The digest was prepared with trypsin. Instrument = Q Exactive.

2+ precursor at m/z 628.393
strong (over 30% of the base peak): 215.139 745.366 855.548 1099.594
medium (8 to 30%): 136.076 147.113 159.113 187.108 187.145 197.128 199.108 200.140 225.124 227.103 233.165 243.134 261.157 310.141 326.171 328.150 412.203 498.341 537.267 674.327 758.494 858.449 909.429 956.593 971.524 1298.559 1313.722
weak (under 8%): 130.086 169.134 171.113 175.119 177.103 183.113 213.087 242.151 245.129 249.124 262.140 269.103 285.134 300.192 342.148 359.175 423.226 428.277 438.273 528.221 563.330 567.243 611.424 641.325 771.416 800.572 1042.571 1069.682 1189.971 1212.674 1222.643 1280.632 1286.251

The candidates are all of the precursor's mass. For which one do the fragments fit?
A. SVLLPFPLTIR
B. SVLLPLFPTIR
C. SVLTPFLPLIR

Candidate C.

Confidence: confident
Peak identities: y7 (855.548) | y8 (956.593) | a2 (159.113) | b2 (187.108) | y6 (758.494) | y4 (498.341) | y1 (175.119) | y9 (1069.682) | b3 (300.192) | y7 2+ (428.277) | y5 (611.424)